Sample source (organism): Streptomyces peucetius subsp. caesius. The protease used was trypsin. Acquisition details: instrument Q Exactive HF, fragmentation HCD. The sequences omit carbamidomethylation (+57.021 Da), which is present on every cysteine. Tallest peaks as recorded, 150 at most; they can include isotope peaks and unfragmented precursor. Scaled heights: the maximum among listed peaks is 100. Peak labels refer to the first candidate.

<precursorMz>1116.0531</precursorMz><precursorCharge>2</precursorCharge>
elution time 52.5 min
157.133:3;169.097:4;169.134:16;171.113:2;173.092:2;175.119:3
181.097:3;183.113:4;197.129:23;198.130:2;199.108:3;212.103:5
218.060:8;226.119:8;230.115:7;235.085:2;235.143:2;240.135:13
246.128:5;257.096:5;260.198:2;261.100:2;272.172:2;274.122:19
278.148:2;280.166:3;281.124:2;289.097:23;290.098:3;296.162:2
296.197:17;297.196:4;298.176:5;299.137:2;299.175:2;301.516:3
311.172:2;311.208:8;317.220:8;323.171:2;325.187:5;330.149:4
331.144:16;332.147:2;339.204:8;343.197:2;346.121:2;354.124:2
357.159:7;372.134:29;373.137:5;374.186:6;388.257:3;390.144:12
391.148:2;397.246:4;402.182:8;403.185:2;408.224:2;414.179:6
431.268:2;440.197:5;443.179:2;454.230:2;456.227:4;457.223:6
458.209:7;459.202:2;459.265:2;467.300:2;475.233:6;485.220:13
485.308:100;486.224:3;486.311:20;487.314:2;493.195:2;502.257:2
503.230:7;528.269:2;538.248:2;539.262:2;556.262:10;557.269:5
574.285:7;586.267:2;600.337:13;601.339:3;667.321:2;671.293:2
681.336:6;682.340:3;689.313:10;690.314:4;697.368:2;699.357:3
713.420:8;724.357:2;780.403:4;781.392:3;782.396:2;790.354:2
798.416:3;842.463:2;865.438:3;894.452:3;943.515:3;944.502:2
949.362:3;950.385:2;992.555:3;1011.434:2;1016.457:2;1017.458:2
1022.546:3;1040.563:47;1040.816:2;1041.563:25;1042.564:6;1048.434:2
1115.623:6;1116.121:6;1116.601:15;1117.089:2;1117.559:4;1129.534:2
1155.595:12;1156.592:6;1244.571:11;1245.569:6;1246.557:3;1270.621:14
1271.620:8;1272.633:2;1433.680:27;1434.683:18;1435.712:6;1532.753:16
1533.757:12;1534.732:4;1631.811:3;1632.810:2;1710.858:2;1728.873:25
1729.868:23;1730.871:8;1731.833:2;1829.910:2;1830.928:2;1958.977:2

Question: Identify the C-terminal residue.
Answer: It is lysine (K).

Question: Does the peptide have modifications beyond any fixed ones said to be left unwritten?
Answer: Nope.

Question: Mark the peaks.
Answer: y2 +LK = 260.198, y3 +G = 317.220, y4 +A = 388.257, y5 +P = 485.308, y6 +D = 600.337, y7 +L = 713.420, y8 +E = 842.463, y9 +T = 943.515, y10 +P = 1040.563, y11 +D = 1155.595, y12 +D = 1270.621, y13 +Y = 1433.680, y14 +V = 1532.753, y15 +V = 1631.811, y16 +P = 1728.873, y17 +T = 1829.910, b2 +LC = 274.122, b3 +G = 331.144, b4 +A = 402.182, b5 +T = 503.230, b7 +PV = 699.357, b8 +V = 798.416, y10-H2O = 1022.546, y16-H2O = 1710.858, b5-H2O = 485.220, b7-H2O = 681.336, b8-H2O = 780.403, a2 = 246.128, a4 = 374.186, a5 = 475.233, int PA = 169.097, int PV-CO = 169.134, int GL = 171.113, int AT = 173.092, int TP-H2O = 181.097, int PV = 197.129, int TP = 199.108, int GAT-H2O = 212.103, int CG = 218.060, int PAG = 226.119, int GAT = 230.115, int TPV-H2O = 280.166, int CGA = 289.097, int PVV = 296.197, int TPV = 298.176, int PAGL = 339.204, int CGAT = 390.144, int TPVV = 397.246, int DPTE = 443.179, int PVVY = 459.265, int VYDD = 493.195, int PTELD = 556.262, int PVVYD = 574.285, int PVVYDD = 689.313, int PV+i = 198.130, int CGA+i = 290.098, b3+i = 332.147, int CGAT+i = 391.148, b4+i = 403.185, b5-H2O+i = 486.224, y5+i = 486.311, y5+2i = 487.314, int PTELD+i = 557.269, y6+i = 601.339, b7-H2O+i = 682.340, int PVVYDD+i = 690.314, y10+i = 1041.563, y10+2i = 1042.564, y11+i = 1156.592, y12+i = 1271.620, y12+2i = 1272.633, y13+i = 1434.683, y14+i = 1533.757, y15+i = 1632.810, y16+i = 1729.868, y16+2i = 1730.871, y17+i = 1830.928

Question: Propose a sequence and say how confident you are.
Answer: LCGATPVVYDDPTELDPAGLK
Conf.: 0.99
Alternative assignments: none found

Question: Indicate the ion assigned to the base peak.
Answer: At m/z 485.308: y5, corresponding to the last 5 residues (PAGLK), charge 1+.

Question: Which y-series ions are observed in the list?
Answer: y2, y3, y4, y5, y6, y7, y8, y9, y10, y11, y12, y13, y14, y15, y16 and y17.

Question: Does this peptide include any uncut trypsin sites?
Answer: Missed cleavages: none.

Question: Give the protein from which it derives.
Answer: Succinyldiaminopimelate transaminase (dapC, A0ABY6IBH6), residues 131 to 151.